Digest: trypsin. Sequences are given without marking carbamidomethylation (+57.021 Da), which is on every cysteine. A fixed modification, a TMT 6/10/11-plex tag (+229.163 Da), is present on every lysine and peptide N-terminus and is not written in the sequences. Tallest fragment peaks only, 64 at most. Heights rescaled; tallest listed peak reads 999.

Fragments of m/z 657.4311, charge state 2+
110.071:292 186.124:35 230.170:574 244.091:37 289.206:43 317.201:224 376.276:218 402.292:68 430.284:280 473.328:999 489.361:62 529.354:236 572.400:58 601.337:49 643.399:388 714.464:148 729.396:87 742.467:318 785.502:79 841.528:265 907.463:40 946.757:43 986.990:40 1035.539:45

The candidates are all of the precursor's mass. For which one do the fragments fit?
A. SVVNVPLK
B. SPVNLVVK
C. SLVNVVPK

It is C, SLVNVVPK. The matched b and y ions number 3 for A, 2 for B and 10 for C.

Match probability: 99%
Explained peaks: 473.328 [y2], 230.170 [tag ion], 643.399 [b4], 742.467 [b5], 430.284 [b2], 841.528 [b6], 529.354 [b3], 317.201 [b1], 376.276 [y1], 785.502 [y5], 402.292 [a2], 572.400 [y3], 289.206 [a1]